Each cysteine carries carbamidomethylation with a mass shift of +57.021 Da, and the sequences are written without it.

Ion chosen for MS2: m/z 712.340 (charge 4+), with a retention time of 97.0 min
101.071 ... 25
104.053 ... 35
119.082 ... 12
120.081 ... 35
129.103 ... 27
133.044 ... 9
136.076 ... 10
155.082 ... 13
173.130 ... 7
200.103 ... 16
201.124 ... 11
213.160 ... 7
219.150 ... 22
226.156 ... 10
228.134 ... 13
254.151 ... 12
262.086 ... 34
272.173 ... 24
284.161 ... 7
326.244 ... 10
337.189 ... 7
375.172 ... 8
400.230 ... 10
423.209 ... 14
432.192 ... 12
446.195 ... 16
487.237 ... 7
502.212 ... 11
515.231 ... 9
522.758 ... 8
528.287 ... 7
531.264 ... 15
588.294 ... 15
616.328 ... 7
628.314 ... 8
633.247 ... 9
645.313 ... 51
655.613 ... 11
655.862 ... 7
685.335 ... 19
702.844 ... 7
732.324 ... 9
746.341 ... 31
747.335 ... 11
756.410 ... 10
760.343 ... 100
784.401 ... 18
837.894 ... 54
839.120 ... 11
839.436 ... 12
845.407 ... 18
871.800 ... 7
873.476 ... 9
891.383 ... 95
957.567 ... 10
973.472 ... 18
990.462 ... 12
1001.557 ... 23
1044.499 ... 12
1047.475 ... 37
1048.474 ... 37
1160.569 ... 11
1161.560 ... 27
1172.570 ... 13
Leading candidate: ISGEDLMVQAQPGVTCLGVMN[+0.9840]GGMQPR (secure, 99%)
Formula: C117H196N34O40S4
Explained intensity: 67%
Matched peaks:
101.071 ... 25 immonium Q
104.053 ... 35 immonium M
119.082 ... 12 none
120.081 ... 35 none
129.103 ... 27 none
133.044 ... 9 immonium C(cam)
136.076 ... 10 none
155.082 ... 13 int. PG
173.130 ... 7 a2
200.103 ... 16 int. QA
201.124 ... 11 b2
213.160 ... 7 none
219.150 ... 22 none
226.156 ... 10 none
228.134 ... 13 int. VQ
254.151 ... 12 int. PGV
262.086 ... 34 int. TC
272.173 ... 24 y2
284.161 ... 7 none
326.244 ... 10 none
337.189 ... 7 none
375.172 ... 8 int. TCL
400.230 ... 10 y3
423.209 ... 14 none
432.192 ... 12 int. TCLG
446.195 ... 16 y8 2+
487.237 ... 7 none
502.212 ... 11 b5
515.231 ... 9 int. PGVTC
522.758 ... 8 none
528.287 ... 7 none
531.264 ... 15 y4
588.294 ... 15 y5
616.328 ... 7 none
628.314 ... 8 int. PGVTCL
633.247 ... 9 none
645.313 ... 51 y6
655.613 ... 11 none
655.862 ... 7 none
685.335 ... 19 none
702.844 ... 7 none
732.324 ... 9 none
746.341 ... 31 b7
747.335 ... 11 none
756.410 ... 10 none
760.343 ... 100 y7
784.401 ... 18 none
837.894 ... 54 y16 2+
839.120 ... 11 none
839.436 ... 12 none
845.407 ... 18 b8
871.800 ... 7 none
873.476 ... 9 none
891.383 ... 95 y8
957.567 ... 10 none
973.472 ... 18 b9
990.462 ... 12 y9
1001.557 ... 23 none
1044.499 ... 12 b10
1047.475 ... 37 y10
1048.474 ... 37 y10 13C
1160.569 ... 11 y11
1161.560 ... 27 none
1172.570 ... 13 b11

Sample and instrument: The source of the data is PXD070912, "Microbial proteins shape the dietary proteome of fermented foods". Conditions of this sample: material: tempeh; extract: SDS lysate, S-Trap tryptic peptides. The protease here was trypsin. Fragmentation: HCD; instrument: Orbitrap Exploris 480.